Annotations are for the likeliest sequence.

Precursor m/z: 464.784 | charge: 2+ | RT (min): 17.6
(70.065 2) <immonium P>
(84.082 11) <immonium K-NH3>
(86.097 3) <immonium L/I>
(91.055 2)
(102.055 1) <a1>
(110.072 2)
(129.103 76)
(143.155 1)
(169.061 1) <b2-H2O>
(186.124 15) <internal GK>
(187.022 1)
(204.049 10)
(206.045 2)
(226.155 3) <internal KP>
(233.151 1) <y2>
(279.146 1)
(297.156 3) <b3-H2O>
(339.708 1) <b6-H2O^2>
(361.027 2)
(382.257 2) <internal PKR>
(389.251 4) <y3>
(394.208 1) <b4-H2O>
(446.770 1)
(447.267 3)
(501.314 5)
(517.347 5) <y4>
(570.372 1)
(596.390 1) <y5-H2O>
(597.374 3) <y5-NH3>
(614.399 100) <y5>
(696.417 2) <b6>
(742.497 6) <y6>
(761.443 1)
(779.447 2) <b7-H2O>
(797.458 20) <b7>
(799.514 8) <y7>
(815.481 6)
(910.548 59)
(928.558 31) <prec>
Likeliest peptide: EGKPKRTL [0.99]
Modified residues: none; Elemental formula: C40H73N13O12; Matched intensity: 57%; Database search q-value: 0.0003; Species: Homo sapiens; Residues the ladder does not order: none

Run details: Biological source: Homo sapiens. Sample details: extract: MHC class I immunoprecipitated peptides. The peptides went into the measurement without being digested by a protease. Tandem mass spectra were obtained on orbitrap.